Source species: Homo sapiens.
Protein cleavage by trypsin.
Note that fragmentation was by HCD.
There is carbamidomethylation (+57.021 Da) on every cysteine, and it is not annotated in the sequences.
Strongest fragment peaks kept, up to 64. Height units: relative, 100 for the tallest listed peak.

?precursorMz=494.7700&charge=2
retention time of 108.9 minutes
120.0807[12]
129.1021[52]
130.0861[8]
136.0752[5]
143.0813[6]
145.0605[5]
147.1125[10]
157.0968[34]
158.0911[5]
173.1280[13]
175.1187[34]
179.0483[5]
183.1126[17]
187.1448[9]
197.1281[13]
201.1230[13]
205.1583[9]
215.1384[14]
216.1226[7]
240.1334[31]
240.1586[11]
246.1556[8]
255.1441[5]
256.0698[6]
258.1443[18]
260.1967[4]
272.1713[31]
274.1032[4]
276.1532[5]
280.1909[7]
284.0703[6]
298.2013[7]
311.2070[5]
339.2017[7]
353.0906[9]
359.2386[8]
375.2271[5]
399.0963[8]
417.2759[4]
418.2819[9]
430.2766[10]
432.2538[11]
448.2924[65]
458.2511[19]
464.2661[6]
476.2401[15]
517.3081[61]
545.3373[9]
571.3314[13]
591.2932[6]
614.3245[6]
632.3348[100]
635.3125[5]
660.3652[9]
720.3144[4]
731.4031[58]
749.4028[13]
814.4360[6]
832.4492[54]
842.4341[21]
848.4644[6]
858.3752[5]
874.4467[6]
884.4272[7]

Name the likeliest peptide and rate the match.
1. (carb)-LTVDSAIAR	99%

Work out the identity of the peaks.
175.1187 (y1) | 246.1556 (y2) | 359.2386 (y3) | 430.2766 (y4) | 517.3081 (y5) | 632.3348 (y6) | 731.4031 (y7) | 832.4492 (y8) | 157.0968 (b1) | 258.1443 (b2) | 814.4360 (b8) | 158.0911 (y1-NH3) | 614.3245 (y6-H2O) | 240.1334 (b2-H2O) | 339.2017 (b3-H2O) | 129.1021 (a1) | 173.1280 (internal-TV-CO) | 183.1126 (internal-TV-H2O) | 201.1230 (internal-TV) | 274.1032 (internal-DSA)

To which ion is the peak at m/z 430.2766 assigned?
m/z 430.2766 is identified as y4, representing the last 4 residues (AIAR), charge 1+.

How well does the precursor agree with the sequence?
m/z (calc) = 494.7747; error = -9.6 ppm.